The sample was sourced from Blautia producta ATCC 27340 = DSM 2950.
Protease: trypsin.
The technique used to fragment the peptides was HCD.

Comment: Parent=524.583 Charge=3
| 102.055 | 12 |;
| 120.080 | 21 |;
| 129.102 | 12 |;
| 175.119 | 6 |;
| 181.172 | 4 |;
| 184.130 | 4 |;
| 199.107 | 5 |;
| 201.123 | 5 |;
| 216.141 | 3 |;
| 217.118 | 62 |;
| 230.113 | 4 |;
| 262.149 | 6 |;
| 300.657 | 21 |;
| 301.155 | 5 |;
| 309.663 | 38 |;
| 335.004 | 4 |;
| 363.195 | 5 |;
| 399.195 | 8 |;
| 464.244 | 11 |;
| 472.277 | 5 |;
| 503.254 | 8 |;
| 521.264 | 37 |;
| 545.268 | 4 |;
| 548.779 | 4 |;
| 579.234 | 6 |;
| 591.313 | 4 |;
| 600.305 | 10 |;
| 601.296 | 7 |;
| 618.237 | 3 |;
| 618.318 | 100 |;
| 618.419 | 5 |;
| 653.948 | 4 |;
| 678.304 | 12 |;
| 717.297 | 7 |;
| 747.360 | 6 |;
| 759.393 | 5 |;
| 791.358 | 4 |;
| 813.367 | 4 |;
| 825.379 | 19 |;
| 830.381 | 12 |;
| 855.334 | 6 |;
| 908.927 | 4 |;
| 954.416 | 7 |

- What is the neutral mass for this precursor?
  It is 1570.727 Da, since (m/z − 1.00728) × 3 gives that value.

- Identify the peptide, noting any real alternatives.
  VGDKYDFEPGTTSR
Confidence in the match: 99%

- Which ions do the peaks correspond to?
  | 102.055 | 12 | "Imm-E";
| 120.080 | 21 | "Imm-F";
| 129.102 | 12 | "a2";
| 175.119 | 6 | "y1";
| 181.172 | 4 | "none";
| 184.130 | 4 | "none";
| 199.107 | 5 | "none";
| 201.123 | 5 | "none";
| 216.141 | 3 | "none";
| 217.118 | 62 | "none";
| 230.113 | 4 | "none";
| 262.149 | 6 | "y2";
| 300.657 | 21 | "y6-H2O^2";
| 301.155 | 5 | "y6-NH3^2";
| 309.663 | 38 | "y6^2";
| 335.004 | 4 | "none";
| 363.195 | 5 | "y3";
| 399.195 | 8 | "none";
| 464.244 | 11 | "y4";
| 472.277 | 5 | "none";
| 503.254 | 8 | "y5-H2O";
| 521.264 | 37 | "y5";
| 545.268 | 4 | "b5-H2O";
| 548.779 | 4 | "none";
| 579.234 | 6 | "none";
| 591.313 | 4 | "none";
| 600.305 | 10 | "y6-H2O";
| 601.296 | 7 | "y6-NH3";
| 618.237 | 3 | "none";
| 618.318 | 100 | "y6";
| 618.419 | 5 | "none";
| 653.948 | 4 | "none";
| 678.304 | 12 | "b6";
| 717.297 | 7 | "none";
| 747.360 | 6 | "y7";
| 759.393 | 5 | "none";
| 791.358 | 4 | "none";
| 813.367 | 4 | "none";
| 825.379 | 19 | "b7";
| 830.381 | 12 | "none";
| 855.334 | 6 | "none";
| 908.927 | 4 | "none";
| 954.416 | 7 | "b8"

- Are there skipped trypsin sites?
  n = 1; after K4.

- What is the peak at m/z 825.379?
  The ion b7 gives the peak at m/z 825.379; it corresponds to the first 7 residues (VGDKYDF), charge 1+.